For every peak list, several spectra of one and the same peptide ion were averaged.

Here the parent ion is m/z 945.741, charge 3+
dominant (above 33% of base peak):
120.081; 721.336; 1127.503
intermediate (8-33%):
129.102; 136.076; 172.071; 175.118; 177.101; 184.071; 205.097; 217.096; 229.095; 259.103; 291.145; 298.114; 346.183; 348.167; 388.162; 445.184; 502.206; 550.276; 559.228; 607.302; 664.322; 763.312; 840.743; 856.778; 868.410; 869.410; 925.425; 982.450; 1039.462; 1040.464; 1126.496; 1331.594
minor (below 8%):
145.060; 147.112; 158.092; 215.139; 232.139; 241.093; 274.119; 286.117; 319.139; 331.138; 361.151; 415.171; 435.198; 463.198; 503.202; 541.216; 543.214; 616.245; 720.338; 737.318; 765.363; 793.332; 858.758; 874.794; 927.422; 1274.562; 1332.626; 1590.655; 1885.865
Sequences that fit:
1) GGRSSC[Carbamidomethyl]AFAGGYGGGFGSGYGGGFGGGFGGGR [90%]
Modified residues: carbamidomethylation on C6 | Calculated monoisotopic mass: 2834.2004 Da | Explained intensity: 36% | Cleavages seen: 10 of 31 | Protein match: Keratin, type II cytoskeletal 3 (KRT3, P12035) | Organism: Homo sapiens | Residues the ladder does not order: G1-R3, S4-Y20, G23-F24, G27-F28
Matched peaks: 175.118 y1; 232.139 y2; 346.183 y4; 550.276 y6; 607.302 y7; 664.322 y8; 868.410 y10; 925.425 y11; 982.450 y12; 136.076 b3 2+; 158.092 y1-NH3; 1590.655 y19-NH3; 1274.562 y29-NH3 2+; 172.071 internal-GGG; 319.139 internal-GGGF; 120.081 F immonium; 869.410 y10 iso1

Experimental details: Organism: Homo sapiens. Acquired with HCD fragmentation.